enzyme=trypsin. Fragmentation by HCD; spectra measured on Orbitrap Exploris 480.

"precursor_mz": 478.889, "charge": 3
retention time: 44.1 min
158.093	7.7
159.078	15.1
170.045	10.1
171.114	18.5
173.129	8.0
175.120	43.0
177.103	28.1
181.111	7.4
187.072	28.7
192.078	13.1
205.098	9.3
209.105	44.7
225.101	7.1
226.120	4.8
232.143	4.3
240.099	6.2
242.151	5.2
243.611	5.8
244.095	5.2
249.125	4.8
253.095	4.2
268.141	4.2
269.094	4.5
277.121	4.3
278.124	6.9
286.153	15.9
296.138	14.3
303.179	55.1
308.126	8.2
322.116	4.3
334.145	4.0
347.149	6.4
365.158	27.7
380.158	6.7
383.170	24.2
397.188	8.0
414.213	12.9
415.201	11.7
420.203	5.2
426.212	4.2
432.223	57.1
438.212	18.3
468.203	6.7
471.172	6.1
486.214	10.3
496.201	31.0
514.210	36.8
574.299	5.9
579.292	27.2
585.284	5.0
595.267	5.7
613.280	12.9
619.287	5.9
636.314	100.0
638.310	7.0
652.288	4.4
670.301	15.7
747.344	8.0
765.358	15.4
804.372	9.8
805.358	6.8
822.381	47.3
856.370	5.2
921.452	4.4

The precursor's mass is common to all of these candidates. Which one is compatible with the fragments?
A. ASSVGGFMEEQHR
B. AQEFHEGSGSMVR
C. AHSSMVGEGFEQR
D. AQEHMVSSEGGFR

C, peptide AHSSMVGEGFEQR.

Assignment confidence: near certain, 99%
Annotation:
y1 175.120
y2 303.179
y3 432.223
y4 579.292
y5 636.314
y6 765.358
y7 822.381
y8 921.452
b2 209.105
b3 296.138
b4 383.170
b5 514.210
b6 613.280
b7 670.301
b9 856.370
y1-NH3 158.093
y2-NH3 286.153
y3-H2O 414.213
y3-NH3 415.201
y5-NH3 619.287
y6-H2O 747.344
y7-H2O 804.372
y7-NH3 805.358
b3-H2O 278.124
b4-H2O 365.158
b5-H2O 496.201
b6-H2O 595.267
b7-H2O 652.288
a2 181.111
a3 268.141
a5 486.214
a6 585.284
internal GE-CO 159.078
internal GF-CO 177.103
internal GE 187.072
internal GF 205.098
internal HS 225.101
internal GEG 244.095
internal FE-CO 249.125
internal FE 277.121
internal EGF 334.145